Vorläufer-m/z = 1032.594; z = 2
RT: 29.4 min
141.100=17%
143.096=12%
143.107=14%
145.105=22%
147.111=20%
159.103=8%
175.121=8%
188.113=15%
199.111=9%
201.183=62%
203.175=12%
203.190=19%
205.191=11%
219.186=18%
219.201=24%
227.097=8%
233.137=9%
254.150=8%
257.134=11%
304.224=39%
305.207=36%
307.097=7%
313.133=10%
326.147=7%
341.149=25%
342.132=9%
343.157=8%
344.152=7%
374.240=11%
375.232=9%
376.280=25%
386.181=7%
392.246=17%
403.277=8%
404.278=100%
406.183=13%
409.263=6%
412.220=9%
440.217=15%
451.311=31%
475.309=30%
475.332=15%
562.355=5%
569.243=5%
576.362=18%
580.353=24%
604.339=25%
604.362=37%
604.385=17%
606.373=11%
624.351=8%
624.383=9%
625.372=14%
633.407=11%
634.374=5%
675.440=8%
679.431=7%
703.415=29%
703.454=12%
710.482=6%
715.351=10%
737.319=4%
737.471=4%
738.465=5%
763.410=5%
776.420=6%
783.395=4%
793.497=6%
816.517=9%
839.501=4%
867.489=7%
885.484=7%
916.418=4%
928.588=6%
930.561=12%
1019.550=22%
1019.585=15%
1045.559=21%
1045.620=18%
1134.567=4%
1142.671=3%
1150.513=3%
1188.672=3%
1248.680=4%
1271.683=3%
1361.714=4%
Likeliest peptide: [+304.2054]-VAEVLNDPENVEK[+304.2054] (0.99)
Modified residues: an iTRAQ 8-plex tag on the N-terminus and an iTRAQ 8-plex tag on K13
Calculated monoisotopic mass: 2063.1360 Da
Matched intensity: 33%
Backbone bonds with an ion: 11 of 12
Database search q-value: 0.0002
Order taken from the database: P8-E9
Labelled peaks:
LND internal	343.157
a1	376.280
b1	404.278
y1	451.311
b2	475.309
y2-H2O	562.355
a3	576.362
y2	580.353
b3	604.362
y3	679.431
b4	703.415
b5	816.517
b6	930.561
y6	1019.550
b7	1045.559
y7	1134.567
b9	1271.683
y9	1361.714

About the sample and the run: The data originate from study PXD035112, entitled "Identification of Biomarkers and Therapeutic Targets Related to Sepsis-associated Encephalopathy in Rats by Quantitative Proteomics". Organism of origin: Rattus norvegicus. Recorded for this sample: strain: Sprague-Dawley; material: whole brain tissue; time: 24 h after surgery; mixed groups: cecal ligation and puncture sepsis and sham surgery. The sample was digested using trypsin. Instrument used: TripleTOF 5600.